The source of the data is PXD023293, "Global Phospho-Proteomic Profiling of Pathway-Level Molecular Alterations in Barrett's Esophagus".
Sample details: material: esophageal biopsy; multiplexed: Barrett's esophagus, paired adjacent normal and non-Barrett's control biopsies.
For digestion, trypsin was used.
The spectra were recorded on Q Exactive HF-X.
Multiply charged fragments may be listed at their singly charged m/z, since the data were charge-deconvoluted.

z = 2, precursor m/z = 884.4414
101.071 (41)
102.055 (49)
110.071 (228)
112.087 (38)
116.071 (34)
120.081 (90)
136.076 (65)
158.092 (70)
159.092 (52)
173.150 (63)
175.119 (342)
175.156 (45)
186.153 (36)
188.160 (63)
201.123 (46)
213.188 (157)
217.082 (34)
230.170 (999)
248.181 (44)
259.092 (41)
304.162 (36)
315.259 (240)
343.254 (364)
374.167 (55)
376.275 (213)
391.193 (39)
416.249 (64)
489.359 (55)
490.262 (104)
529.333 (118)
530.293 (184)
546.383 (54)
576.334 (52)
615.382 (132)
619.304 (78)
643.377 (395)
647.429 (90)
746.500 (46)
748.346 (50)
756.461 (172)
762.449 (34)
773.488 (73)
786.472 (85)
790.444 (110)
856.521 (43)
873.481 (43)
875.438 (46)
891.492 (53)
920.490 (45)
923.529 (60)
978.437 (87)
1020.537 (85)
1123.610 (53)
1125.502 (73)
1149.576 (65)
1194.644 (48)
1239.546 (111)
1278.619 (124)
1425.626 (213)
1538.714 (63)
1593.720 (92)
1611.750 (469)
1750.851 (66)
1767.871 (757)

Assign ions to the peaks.
ion	m/z
y1	175.119
y2	304.162
y3	391.193
y4	490.262
y5	619.304
y6	748.346
y8	978.437
y9	1125.502
y10	1239.546
y11	1425.626
b1	343.254
b2	529.333
b3	643.377
b4	790.444
b5	891.492
b6	1020.537
b7	1149.576
b8	1278.619
y1-NH3	158.092
y3-NH3	374.167
b5-H2O	873.481
a1	315.259
a3	615.382
a4	762.449
parent-H2O^2+	875.438
parent	1767.871
immonium E	102.055
immonium R-NH3	112.087
immonium F	120.081
immonium W	159.092
tag ion	230.170

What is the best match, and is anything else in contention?
#1 [+229.1629]-LWNFTEEEVSER | 0.99

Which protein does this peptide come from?
Protein odr-4 homolog (ODR4, Q5SWX8), residues 124 to 135.

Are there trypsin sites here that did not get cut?
None.

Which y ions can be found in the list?
y1, y2, y3, y4, y5, y6, y8, y9, y10 and y11.

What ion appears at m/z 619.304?
m/z 619.304 is due to y5, that is, the last 5 residues (EVSER), charge 1+.